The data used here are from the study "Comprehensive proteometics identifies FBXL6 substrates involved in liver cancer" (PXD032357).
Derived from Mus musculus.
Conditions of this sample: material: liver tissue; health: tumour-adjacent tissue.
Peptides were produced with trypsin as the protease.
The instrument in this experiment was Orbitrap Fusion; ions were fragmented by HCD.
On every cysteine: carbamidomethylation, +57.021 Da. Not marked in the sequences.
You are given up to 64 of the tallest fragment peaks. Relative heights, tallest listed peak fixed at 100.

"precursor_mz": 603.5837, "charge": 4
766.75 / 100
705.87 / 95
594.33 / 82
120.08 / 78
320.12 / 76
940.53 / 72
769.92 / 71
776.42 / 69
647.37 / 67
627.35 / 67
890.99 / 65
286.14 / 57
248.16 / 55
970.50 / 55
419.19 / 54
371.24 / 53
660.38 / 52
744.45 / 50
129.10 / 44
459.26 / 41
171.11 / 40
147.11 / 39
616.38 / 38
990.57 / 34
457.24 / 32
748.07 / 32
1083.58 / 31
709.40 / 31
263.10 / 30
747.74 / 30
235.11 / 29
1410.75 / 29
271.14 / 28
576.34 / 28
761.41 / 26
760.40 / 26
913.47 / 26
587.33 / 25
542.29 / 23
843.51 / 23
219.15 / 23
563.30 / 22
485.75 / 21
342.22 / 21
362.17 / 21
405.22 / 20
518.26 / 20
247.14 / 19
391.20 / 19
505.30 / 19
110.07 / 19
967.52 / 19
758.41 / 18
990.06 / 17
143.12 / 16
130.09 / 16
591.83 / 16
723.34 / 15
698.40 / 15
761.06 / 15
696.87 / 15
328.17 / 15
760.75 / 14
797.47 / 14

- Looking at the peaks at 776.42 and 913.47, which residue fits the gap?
  The peaks are 137.05 apart, matching histidine (H) with residue mass 137.06.

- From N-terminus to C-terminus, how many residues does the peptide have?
  Residues: 22.

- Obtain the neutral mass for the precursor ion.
  Computed: 2410.306 Da. Method: (m/z − 1.00728) × 4.

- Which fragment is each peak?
  y1 at 147.11, y2 at 248.16, y5 at 505.30, y6 at 576.34, y7 at 647.37, y8 at 776.42, y9 at 913.47, y9++ at 457.24, y10 at 970.50, y10++ at 485.75, y11 at 1083.58, y11++ at 542.29, y12++ at 591.83, y14 at 1410.75, y14++ at 705.87, y15++ at 769.92, y16++ at 890.99, y16+++ at 594.33, y17++ at 940.53, y17+++ at 627.35, y18++ at 990.06, y18+++ at 660.38, y19+++ at 709.40, y20+++ at 747.74, y21+++ at 766.75, b2 at 171.11, b3 at 286.14, y1-H2O at 129.10, y1-NH3 at 130.09, y14-H2O++ at 696.87, y15-NH3++ at 761.41, a2 at 143.12, internal FV-CO at 219.15, internal DF-CO at 235.11, internal FV at 247.14, internal DF at 263.10, internal GDF at 320.12, internal PMV at 328.17, internal VK[GG] at 342.22, internal DFV at 362.17, internal K[GG]K at 371.24, internal GDFV at 419.19, immonium H at 110.07, immonium F at 120.08, y18++ M+1 at 990.57

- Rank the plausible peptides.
  IGDFVVK[GG]KPMVLGHEAAGTVTK
Match confidence: 90%
Alternative assignments: IGDFVVKK[GG]PMVLGHEAAGTVTK (confidence 5%)
The peaks do not settle the modification site.

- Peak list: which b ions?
  b2 and b3.

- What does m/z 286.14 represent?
  The peak at m/z 286.14 is b3: the first 3 residues (IGD), charge 1+.

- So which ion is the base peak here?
  At m/z 766.75 the ion is y21+++, which denotes the last 21 residues (GDFVVKKPMVLGHEAAGTVTK), charge 3+.

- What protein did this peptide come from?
  Sorbitol dehydrogenase (Sord, Q64442), residues 57 to 78.